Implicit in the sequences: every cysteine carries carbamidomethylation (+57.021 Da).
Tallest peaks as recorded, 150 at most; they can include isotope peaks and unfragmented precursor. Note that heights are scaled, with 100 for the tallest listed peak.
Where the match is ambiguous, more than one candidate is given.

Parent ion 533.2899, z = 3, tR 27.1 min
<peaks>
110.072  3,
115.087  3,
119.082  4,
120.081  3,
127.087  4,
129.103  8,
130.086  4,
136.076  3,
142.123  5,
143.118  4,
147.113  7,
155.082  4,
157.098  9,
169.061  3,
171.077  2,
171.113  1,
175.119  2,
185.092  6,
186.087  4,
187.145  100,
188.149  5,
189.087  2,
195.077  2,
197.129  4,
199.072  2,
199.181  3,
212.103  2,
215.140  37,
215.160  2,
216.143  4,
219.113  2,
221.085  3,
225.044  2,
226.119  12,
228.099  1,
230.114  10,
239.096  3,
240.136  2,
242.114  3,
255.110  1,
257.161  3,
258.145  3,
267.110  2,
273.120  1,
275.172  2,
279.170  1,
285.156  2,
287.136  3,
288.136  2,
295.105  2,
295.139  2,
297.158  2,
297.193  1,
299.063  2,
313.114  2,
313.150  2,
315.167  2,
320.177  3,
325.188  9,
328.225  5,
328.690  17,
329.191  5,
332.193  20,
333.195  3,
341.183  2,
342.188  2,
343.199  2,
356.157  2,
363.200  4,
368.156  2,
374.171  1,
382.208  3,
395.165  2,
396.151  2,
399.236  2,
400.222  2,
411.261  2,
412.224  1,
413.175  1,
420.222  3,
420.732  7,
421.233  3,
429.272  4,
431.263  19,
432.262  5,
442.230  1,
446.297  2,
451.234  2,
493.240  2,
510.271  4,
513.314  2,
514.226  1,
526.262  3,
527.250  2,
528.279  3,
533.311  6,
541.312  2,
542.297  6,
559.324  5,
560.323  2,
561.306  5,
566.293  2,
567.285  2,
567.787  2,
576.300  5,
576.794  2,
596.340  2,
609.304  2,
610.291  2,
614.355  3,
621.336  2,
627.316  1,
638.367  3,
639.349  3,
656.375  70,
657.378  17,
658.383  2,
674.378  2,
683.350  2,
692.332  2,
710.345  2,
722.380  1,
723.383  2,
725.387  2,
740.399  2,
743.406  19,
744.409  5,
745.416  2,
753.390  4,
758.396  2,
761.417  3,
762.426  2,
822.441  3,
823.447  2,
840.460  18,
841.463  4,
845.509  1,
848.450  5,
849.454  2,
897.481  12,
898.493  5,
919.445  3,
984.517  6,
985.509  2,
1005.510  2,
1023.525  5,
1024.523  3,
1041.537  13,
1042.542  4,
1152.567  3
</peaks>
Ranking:
* TIITQGSGPSPQVGQK	99%
Error: +0.5 ppm
Backbone bonds with an ion: 14 of 15
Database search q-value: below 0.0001
Source protein: FK506-binding protein 1 (FPR1, Q4HZB8)
Species: Gibberella zeae
Observed mass: 1596.848 Da
Assignments: 147.113 -> y1, 275.172 -> y2, 332.193 -> y3, 431.263 -> y4, 559.324 -> y5, 656.375 -> y6, 328.690 -> y6++, 743.406 -> y7, 840.460 -> y8, 420.732 -> y8++, 897.481 -> y9, 984.517 -> y10, 1041.537 -> y11, 215.140 -> b2, 328.225 -> b3, 429.272 -> b4, 614.355 -> b6, 129.103 -> y1-H2O, 130.086 -> y1-NH3, 257.161 -> y2-H2O, 258.145 -> y2-NH3, 315.167 -> y3-NH3, 542.297 -> y5-NH3, 639.349 -> y6-NH3, 320.177 -> y6-NH3++, 363.200 -> y7-H2O++, 822.441 -> y8-H2O, 412.224 -> y8-NH3++, 1023.525 -> y11-H2O, 1152.567 -> y12-NH3, 576.300 -> y12-H2O++, 627.316 -> y13-NH3++, 197.129 -> b2-H2O, 411.261 -> b4-H2O, 596.340 -> b6-H2O, 740.399 -> b8-H2O, 187.145 -> a2, 127.087 -> internal GP-CO, 155.082 -> internal GP, 157.098 -> internal VG, 185.092 -> internal PS, 186.087 -> internal QG, 212.103 -> internal TQ-H2O, 226.119 -> internal PQ, 230.114 -> internal TQ, 242.114 -> internal SGP, 255.110 -> internal QGS-H2O, 273.120 -> internal QGS, 285.156 -> internal QVG, 287.136 -> internal TQG, 295.139 -> internal SPQ-H2O, 313.150 -> internal SPQ, 325.188 -> internal PQV, 343.199 -> internal ITQ, 374.171 -> internal TQGS, 382.208 -> internal PQVG, 400.222 -> internal ITQG, 510.271 -> internal PQVGQ, 566.293 -> internal PSPQVG, 188.149 -> a2 13C, 216.143 -> b2 13C, 329.191 -> y6++ 13C, 333.195 -> y3 13C, 421.233 -> y8++ 13C, 432.262 -> y4 13C, 560.323 -> y5 13C, 657.378 -> y6 13C, 658.383 -> y6 13C2, 744.409 -> y7 13C, 745.416 -> y7 13C2, 823.447 -> y8-H2O 13C, 841.463 -> y8 13C, 1024.523 -> y11-H2O 13C, 1042.542 -> y11 13C

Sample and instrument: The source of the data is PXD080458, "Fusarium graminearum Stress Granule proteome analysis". Species of origin: Fusarium graminearum. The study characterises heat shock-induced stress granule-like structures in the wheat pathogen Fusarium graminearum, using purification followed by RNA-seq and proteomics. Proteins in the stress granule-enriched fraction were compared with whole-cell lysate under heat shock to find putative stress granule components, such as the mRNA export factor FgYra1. The protease here was trypsin. The experiment used Q Exactive as its mass spectrometer.